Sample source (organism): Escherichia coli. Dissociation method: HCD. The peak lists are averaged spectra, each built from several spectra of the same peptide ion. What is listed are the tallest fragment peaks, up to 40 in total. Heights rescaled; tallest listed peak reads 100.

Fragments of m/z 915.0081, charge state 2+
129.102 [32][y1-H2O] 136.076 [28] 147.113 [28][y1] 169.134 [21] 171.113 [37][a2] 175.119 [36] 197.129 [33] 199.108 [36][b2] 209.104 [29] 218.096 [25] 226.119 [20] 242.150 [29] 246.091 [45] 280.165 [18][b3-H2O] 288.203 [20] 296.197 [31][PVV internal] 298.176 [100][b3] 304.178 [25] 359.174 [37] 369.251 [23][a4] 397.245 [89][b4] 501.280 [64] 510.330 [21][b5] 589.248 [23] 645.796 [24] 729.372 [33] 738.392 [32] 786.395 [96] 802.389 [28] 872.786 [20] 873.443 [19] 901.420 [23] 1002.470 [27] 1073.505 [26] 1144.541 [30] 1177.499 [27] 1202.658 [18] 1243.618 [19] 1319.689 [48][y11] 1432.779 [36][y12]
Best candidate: TPVVISNMDEIKELIK
Reliability: 90%
Formula: C81H141N19O26S
Calculated mass: 1828.0016 Da
Intensity explained: 37%
Backbone bonds with an ion: 5 of 15
Protein: PTS system glucose-specific EIIA component (crr, P69783)
Location: 137-152
Taxon: Escherichia coli
Order not shown by the fragments: T1-P2, S6-I15